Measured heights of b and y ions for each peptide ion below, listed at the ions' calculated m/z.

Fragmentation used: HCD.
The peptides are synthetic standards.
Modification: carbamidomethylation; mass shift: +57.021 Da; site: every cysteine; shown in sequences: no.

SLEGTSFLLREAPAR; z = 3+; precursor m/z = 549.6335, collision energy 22
mz:780.431 int:1 <y14²⁺>
mz:723.889 int:100 <y13²⁺>
mz:659.367 int:42 <y12²⁺>
mz:630.857 int:6 <y11²⁺>
mz:580.333 int:6 <y10²⁺>
mz:552.806 int:1 <b10²⁺>
mz:543.289 int:1 <y5>
mz:536.817 int:3 <y9²⁺>
mz:488.235 int:1 <b5>
mz:463.283 int:2 <y8²⁺>
mz:414.246 int:1 <y4>
mz:406.741 int:1 <y7²⁺>
mz:387.187 int:1 <b4>
mz:350.198 int:1 <y6²⁺>
mz:343.209 int:1 <y3>
mz:330.166 int:4 <b3>
mz:201.123 int:21 <b2>

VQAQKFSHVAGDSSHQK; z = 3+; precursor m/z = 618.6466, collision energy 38
mz:1299.608 int:8 <y12>
mz:1152.539 int:17 <y11>
mz:1065.507 int:12 <y10>
mz:928.448 int:36 <y9>
mz:926.484 int:12 <b8>
mz:829.380 int:100 <y8>
mz:813.903 int:12 <y15²⁺>
mz:789.425 int:4 <b7>
mz:758.343 int:41 <y7>
mz:714.355 int:13 <y13²⁺>
mz:701.321 int:12 <y6>
mz:586.294 int:38 <y5>
mz:576.773 int:3 <y11²⁺>
mz:533.257 int:5 <y10²⁺>
mz:463.746 int:14 <b8²⁺>
mz:427.230 int:3 <b4>
mz:412.230 int:21 <y3>
mz:299.171 int:16 <b3>
mz:275.171 int:20 <y2>
mz:228.134 int:78 <b2>
mz:147.113 int:14 <y1>

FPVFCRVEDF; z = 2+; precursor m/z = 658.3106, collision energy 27
mz:1168.546 int:15 <y9>
mz:1150.535 int:3 <b9>
mz:1071.493 int:44 <y8>
mz:1035.508 int:6 <b8>
mz:972.424 int:64 <y7>
mz:825.356 int:22 <y6>
mz:665.325 int:5 <y5>
mz:651.296 int:1 <b5>
mz:584.776 int:100 <y9²⁺>
mz:575.771 int:24 <b9²⁺>
mz:536.250 int:3 <y8²⁺>
mz:518.258 int:9 <b8²⁺>
mz:509.224 int:1 <y4>
mz:491.265 int:4 <b4>
mz:486.716 int:1 <y7²⁺>
mz:453.736 int:1 <b7²⁺>
mz:410.156 int:2 <y3>
mz:404.202 int:1 <b6²⁺>
mz:344.197 int:16 <b3>
mz:281.113 int:8 <y2>
mz:245.128 int:27 <b2>
mz:166.086 int:7 <y1>

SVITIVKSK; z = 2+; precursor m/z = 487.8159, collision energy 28
mz:887.592 int:1 <y8>
mz:828.519 int:1 <b8>
mz:788.524 int:87 <y7>
mz:675.440 int:100 <y6>
mz:613.392 int:1 <b6>
mz:574.392 int:35 <y5>
mz:514.324 int:1 <b5>
mz:461.308 int:25 <y4>
mz:444.300 int:4 <y8²⁺>
mz:401.239 int:9 <b4>
mz:394.766 int:55 <y7²⁺>
mz:362.240 int:12 <y3>
mz:338.224 int:4 <y6²⁺>
mz:300.192 int:12 <b3>
mz:287.700 int:1 <y5²⁺>
mz:234.145 int:7 <y2>
mz:187.108 int:64 <b2>
mz:147.113 int:3 <y1>

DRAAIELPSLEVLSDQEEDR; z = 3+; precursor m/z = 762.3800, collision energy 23
mz:1516.713 int:1 <y13>
mz:1419.660 int:1 <y12>
mz:1407.784 int:2 <b13>
mz:1332.628 int:1 <y11>
mz:1294.700 int:14 <b12>
mz:1219.544 int:8 <y10>
mz:1195.632 int:23 <b11>
mz:1090.501 int:16 <y9>
mz:1066.589 int:9 <b10>
mz:998.497 int:3 <b18²⁺>
mz:991.433 int:57 <y8>
mz:953.505 int:7 <b9>
mz:933.976 int:4 <b17²⁺>
mz:878.349 int:100 <y7>
mz:869.455 int:3 <b16²⁺>
mz:866.473 int:1 <b8>
mz:815.402 int:2 <y14²⁺>
mz:805.425 int:2 <b15²⁺>
mz:791.317 int:35 <y6>
mz:769.420 int:43 <b7>
mz:758.860 int:16 <y13²⁺>
mz:747.912 int:17 <b14²⁺>
mz:704.396 int:28 <b13²⁺>
mz:676.290 int:11 <y5>
mz:666.818 int:2 <y11²⁺>
mz:656.336 int:10 <b6>
mz:647.854 int:81 <b12²⁺>
mz:610.276 int:3 <y10²⁺>
mz:598.320 int:79 <b11²⁺>
mz:548.231 int:9 <y4>
mz:545.754 int:8 <y9²⁺>
mz:533.798 int:5 <b10²⁺>
mz:527.294 int:5 <b5>
mz:496.220 int:12 <y8²⁺>
mz:477.256 int:4 <b9²⁺>
mz:439.678 int:2 <y7²⁺>
mz:433.740 int:2 <b8²⁺>
mz:419.188 int:7 <y3>
mz:414.210 int:1 <b4>
mz:385.214 int:3 <b7²⁺>
mz:338.648 int:1 <y5²⁺>
mz:290.146 int:7 <y2>
mz:175.119 int:2 <y1>

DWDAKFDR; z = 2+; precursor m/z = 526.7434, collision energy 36
mz:751.373 int:100 <y6>
mz:636.346 int:58 <y5>
mz:565.309 int:29 <y4>
mz:469.230 int:8 <y7²⁺>
mz:437.214 int:37 <y3>
mz:417.140 int:10 <b3>
mz:376.190 int:15 <y6²⁺>
mz:318.677 int:8 <y5²⁺>
mz:302.114 int:24 <b2>
mz:290.146 int:7 <y2>
mz:283.158 int:2 <y4²⁺>
mz:175.119 int:49 <y1>

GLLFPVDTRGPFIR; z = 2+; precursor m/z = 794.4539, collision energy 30
mz:1413.789 int:10 <b13>
mz:1304.711 int:2 <y11>
mz:1157.643 int:13 <y10>
mz:999.562 int:5 <b9>
mz:961.521 int:2 <y8>
mz:846.494 int:26 <y7>
mz:765.943 int:2 <y13²⁺>
mz:742.413 int:8 <b7>
mz:709.401 int:8 <y12²⁺>
mz:652.859 int:17 <y11²⁺>
mz:589.346 int:12 <y5>
mz:579.325 int:24 <y10²⁺>
mz:532.324 int:3 <y4>
mz:528.318 int:1 <b5>
mz:481.264 int:3 <y8²⁺>
mz:431.265 int:8 <b4>
mz:423.751 int:100 <y7²⁺>
mz:284.197 int:49 <b3>
mz:175.119 int:29 <y1>
mz:171.113 int:8 <b2>

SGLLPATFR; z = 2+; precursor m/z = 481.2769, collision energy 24
mz:874.515 int:1 <y8>
mz:817.493 int:1 <y7>
mz:704.409 int:11 <y6>
mz:640.366 int:1 <b7>
mz:591.325 int:100 <y5>
mz:539.319 int:1 <b6>
mz:494.272 int:2 <y4>
mz:468.282 int:1 <b5>
mz:423.235 int:1 <y3>
mz:409.250 int:1 <y7²⁺>
mz:371.229 int:10 <b4>
mz:352.708 int:7 <y6²⁺>
mz:322.187 int:1 <y2>
mz:296.166 int:13 <y5²⁺>
mz:258.145 int:54 <b3>
mz:175.119 int:1 <y1>
mz:145.061 int:1 <b2>

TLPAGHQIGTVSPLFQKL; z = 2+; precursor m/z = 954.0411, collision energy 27
mz:1692.943 int:3 <y16>
mz:1647.885 int:2 <b16>
mz:1524.853 int:3 <y14>
mz:1519.827 int:7 <b15>
mz:1372.758 int:6 <b14>
mz:1330.773 int:6 <y12>
mz:1202.714 int:9 <y11>
mz:1162.621 int:11 <b12>
mz:1089.630 int:14 <y10>
mz:1075.589 int:10 <b11>
mz:976.521 int:3 <b10>
mz:903.517 int:3 <y17²⁺>
mz:875.473 int:2 <b9>
mz:846.975 int:100 <y16²⁺>
mz:832.493 int:9 <y7>
mz:818.452 int:9 <b8>
mz:762.930 int:5 <y14²⁺>
mz:745.461 int:14 <y6>
mz:734.420 int:4 <y13²⁺>
mz:705.368 int:7 <b7>
mz:577.309 int:4 <b6>
mz:535.324 int:8 <y4>
mz:388.255 int:5 <y3>
mz:260.197 int:16 <y2>
mz:215.139 int:4 <b2>